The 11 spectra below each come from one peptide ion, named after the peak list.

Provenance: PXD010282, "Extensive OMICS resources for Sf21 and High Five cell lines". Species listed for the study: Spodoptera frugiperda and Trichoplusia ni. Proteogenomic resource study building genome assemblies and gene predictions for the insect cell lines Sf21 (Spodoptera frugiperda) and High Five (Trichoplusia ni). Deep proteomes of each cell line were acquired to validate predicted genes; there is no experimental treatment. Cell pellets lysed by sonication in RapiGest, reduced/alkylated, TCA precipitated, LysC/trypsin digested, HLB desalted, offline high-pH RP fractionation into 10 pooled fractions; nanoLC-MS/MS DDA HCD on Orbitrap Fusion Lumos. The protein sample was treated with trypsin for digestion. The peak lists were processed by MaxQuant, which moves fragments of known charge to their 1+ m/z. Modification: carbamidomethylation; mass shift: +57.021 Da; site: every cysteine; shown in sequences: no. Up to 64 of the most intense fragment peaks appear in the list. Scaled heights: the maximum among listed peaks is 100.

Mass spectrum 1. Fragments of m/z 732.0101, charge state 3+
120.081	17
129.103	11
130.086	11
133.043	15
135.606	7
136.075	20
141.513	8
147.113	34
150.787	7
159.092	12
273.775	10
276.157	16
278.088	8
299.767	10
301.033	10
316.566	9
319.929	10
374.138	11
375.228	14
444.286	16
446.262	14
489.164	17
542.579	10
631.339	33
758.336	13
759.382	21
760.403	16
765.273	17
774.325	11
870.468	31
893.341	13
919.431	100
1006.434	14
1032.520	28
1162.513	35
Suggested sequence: VGLPEM[Oxidation]DFEQLCQNAAVEK (prob. 0.90)
PTMs: oxidation on M6 | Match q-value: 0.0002
Identified fragments: 120.081: imm F, 129.103: a2, 130.086: y1-NH3, 133.043: imm C(cam), 147.113: y1, 276.157: y2, 374.138: PEM[Oxidation] internal, 375.228: y3, 446.262: y4, 489.164: PEM[Oxidation]D internal, 631.339: y6, 758.336: b7, 765.273: PEM[Oxidation]DFE internal, 919.431: y8, 1032.520: y9, 1162.513: b10

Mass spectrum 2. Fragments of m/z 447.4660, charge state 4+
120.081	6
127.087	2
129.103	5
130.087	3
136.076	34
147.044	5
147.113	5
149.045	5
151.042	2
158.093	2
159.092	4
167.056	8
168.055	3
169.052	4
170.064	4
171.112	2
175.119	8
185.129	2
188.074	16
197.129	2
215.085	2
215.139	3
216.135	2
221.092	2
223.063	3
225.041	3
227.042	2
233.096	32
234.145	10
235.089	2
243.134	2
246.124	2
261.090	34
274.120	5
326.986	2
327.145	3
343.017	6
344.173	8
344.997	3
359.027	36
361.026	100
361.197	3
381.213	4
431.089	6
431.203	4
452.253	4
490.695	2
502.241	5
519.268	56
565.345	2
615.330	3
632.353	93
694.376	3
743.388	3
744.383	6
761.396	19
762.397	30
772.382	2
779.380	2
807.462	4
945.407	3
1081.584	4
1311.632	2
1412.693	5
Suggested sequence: YGGPTDDHHIELAFSK (prob. 0.90)
PTMs: none | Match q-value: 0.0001
Identified fragments: 120.081: imm F, 129.103: y1-H2O, 130.087: y1-NH3, 136.076: imm Y, 147.113: y1, 216.135: y2-H2O, 221.092: b2, 234.145: y2, 361.197: y9^3, 381.213: y3, 452.253: y4, 490.695: b9^2, 565.345: y5, 694.376: y6, 807.462: y7, 1081.584: y9, 1311.632: y11, 1412.693: y12

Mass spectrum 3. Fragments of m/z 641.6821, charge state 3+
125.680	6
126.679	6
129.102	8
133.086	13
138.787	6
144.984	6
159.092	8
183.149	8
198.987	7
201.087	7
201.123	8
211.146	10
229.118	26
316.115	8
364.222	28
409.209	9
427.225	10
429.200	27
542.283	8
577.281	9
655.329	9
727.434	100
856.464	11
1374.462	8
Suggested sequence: LDEAIPLSEVEPAAEIVK (prob. 0.90)
PTMs: none | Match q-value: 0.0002
Identified fragments: 129.102: y1-H2O, 183.149: IP-CO internal, 201.087: EA internal, 201.123: a2, 211.146: IP internal, 229.118: b2, 316.115: DEA internal, 364.222: y7^2, 429.200: b4, 542.283: b5, 655.329: PLSEVE internal, 727.434: y7

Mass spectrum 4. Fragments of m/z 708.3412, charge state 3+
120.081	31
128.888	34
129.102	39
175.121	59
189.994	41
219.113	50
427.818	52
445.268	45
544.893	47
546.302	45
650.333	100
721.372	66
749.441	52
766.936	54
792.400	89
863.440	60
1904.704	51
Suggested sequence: AFIEVNEEGAEAAAATAMATR (prob. 0.90)
PTMs: none | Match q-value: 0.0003
Identified fragments: 120.081: imm F, 175.121: y1, 219.113: b2, 650.333: y6, 721.372: y7, 792.400: y8, 863.440: y9

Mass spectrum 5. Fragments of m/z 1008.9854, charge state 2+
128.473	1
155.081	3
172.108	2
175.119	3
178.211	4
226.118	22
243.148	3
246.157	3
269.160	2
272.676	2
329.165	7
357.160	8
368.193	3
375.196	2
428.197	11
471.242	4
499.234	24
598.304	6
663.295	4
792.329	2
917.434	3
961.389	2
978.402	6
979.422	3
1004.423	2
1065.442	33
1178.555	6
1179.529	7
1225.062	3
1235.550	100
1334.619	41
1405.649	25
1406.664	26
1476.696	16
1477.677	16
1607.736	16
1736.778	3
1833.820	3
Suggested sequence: LAPGAMAAVGLSWEQCEAR (prob. 0.99)
PTMs: only the fixed ones | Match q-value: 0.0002
Identified fragments: 155.081: PG internal, 175.119: y1, 226.118: APG internal, 246.157: y2, 357.160: PGAM internal, 375.196: y3, 428.197: PGAMA internal, 499.234: PGAMAA internal, 663.295: y5, 792.329: y6, 961.389: y7-NH3, 978.402: y7, 1065.442: y8, 1235.550: y10, 1334.619: y11, 1405.649: y12, 1406.664: y12 M+1, 1476.696: y13, 1607.736: y14

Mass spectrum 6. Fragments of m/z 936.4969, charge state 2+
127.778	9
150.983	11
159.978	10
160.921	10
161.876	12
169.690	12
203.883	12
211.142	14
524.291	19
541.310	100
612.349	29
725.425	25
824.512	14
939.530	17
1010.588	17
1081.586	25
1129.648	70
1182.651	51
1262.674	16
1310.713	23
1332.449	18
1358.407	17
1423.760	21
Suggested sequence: FSDVLQTAADVLAPPATR (prob. 0.90)
PTMs: none | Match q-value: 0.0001
Identified fragments: 524.291: y5-NH3, 541.310: y5, 612.349: y6, 725.425: y7, 824.512: y8, 939.530: y9, 1182.651: y12, 1310.713: y13

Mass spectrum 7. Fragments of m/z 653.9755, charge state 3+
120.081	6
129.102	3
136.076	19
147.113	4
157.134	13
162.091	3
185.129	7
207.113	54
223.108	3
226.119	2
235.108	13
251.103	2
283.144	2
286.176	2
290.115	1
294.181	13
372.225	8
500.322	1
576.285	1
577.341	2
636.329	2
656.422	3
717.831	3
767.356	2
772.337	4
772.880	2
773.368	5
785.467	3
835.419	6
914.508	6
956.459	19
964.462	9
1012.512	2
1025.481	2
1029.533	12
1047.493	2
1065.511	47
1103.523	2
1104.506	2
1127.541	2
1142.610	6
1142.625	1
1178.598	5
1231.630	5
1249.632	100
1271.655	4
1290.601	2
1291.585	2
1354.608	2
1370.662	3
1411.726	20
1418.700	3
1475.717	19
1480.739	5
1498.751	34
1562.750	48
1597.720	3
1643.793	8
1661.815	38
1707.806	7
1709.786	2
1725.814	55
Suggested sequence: SFYSGM[Oxidation]EIDEERKPQK (prob. 0.99)
PTMs: oxidation on M6 | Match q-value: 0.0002
Identified fragments: 120.081: imm F, 129.102: y1-H2O, 136.076: imm Y, 147.113: y1, 207.113: a2, 223.108: YS-CO internal, 226.119: PQ internal, 235.108: b2, 251.103: YS internal, 372.225: y3, 500.322: y4, 636.329: y10^2, 656.422: y5, 772.880: y13-H2O^2, 773.368: y13-NH3^2, 785.467: y6, 914.508: y7, 1012.512: y8-NH3, 1029.533: y8, 1142.610: y9, 1271.655: y10, 1411.726: y12-CH4SO, 1418.700: y11, 1475.717: y12, 1498.751: y13-CH4SO, 1562.750: y13, 1661.815: y14-CH4SO, 1707.806: y14-H2O, 1725.814: y14

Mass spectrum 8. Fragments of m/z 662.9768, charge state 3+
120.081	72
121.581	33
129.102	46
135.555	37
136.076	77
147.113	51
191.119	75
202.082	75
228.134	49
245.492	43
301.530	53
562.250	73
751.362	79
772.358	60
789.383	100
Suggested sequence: NSNQFHLDEINIDDNAK (prob. 0.90)
PTMs: none | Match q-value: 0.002
Identified fragments: 120.081: imm F, 129.102: y1-H2O, 147.113: y1, 202.082: b2, 228.134: IN internal, 562.250: y5, 772.358: y13^2, 789.383: y7

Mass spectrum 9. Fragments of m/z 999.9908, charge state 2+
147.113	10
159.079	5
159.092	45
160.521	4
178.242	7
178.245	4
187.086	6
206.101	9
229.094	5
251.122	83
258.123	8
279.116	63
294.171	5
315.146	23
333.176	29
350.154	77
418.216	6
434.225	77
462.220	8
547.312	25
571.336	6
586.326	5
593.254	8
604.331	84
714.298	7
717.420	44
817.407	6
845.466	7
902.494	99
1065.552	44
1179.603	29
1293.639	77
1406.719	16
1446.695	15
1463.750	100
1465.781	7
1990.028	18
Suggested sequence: MFAWGLNNYGQLGITGEK (prob. 0.99)
PTMs: none | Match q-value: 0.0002
Identified fragments: 147.113: y1, 159.092: imm W, 229.094: NN internal, 251.122: a2, 258.123: AW internal, 279.116: b2, 315.146: AWG internal, 333.176: y3, 350.154: b3, 434.225: y4, 547.312: y5, 586.326: y6-H2O, 593.254: b5, 604.331: y6, 717.420: y7, 845.466: y8, 902.494: y9, 1065.552: y10, 1179.603: y11, 1293.639: y12, 1406.719: y13, 1463.750: y14

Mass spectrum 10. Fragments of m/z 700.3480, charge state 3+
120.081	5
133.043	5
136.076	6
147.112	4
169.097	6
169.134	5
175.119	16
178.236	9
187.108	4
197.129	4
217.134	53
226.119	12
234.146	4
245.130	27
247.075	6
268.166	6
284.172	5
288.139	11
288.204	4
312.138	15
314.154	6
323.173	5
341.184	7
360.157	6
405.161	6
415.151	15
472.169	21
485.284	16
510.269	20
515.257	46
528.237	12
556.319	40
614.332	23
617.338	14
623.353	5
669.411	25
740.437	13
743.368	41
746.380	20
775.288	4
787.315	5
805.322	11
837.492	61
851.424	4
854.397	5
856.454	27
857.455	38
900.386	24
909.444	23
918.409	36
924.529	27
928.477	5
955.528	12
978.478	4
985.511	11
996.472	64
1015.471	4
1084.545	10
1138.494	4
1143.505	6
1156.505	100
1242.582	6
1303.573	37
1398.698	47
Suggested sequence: VGMVTPSDDLCSPAIAVNPR (prob. 0.90)
PTMs: only the fixed ones | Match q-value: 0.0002
Identified fragments: 133.043: imm C(cam), 175.119: y1, 288.139: b3, 485.284: y4, 556.319: y5, 669.411: y6, 740.437: y7, 837.492: y8, 924.529: y9, 1015.471: b10, 1084.545: y10

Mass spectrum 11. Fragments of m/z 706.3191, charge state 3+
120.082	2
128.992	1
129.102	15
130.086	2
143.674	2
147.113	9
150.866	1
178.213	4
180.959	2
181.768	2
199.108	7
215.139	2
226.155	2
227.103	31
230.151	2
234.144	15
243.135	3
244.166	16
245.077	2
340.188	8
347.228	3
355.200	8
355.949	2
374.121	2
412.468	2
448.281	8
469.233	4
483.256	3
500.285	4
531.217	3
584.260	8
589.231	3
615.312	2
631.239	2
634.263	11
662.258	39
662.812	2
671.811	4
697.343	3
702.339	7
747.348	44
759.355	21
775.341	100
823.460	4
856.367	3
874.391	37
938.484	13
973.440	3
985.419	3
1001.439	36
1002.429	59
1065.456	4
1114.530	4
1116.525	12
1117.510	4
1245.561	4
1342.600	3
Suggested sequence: DRDGSMLPELEDGSDQQPK (prob. 0.99)
PTMs: none | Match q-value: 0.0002
Identified fragments: 129.102: y1-H2O, 130.086: y1-NH3, 147.113: y1, 199.108: PE-CO internal, 215.139: EL-CO internal, 226.155: y2-H2O, 227.103: PE internal, 243.135: EL internal, 244.166: y2, 245.077: ED internal, 340.188: LPE internal, 355.200: y3-NH3, 469.233: PELE internal, 483.256: y4-NH3, 500.285: y4, 531.217: b5, 584.260: PELED internal, 615.312: y5, 634.263: a6, 662.258: b6, 662.812: y12-H2O^2, 671.811: y12^2, 702.339: y6, 747.348: a7, 775.341: b7, 874.391: y8, 973.440: a9, 985.419: y9-H2O, 1001.439: b9, 1114.530: b10, 1116.525: y10, 1245.561: y11, 1342.600: y12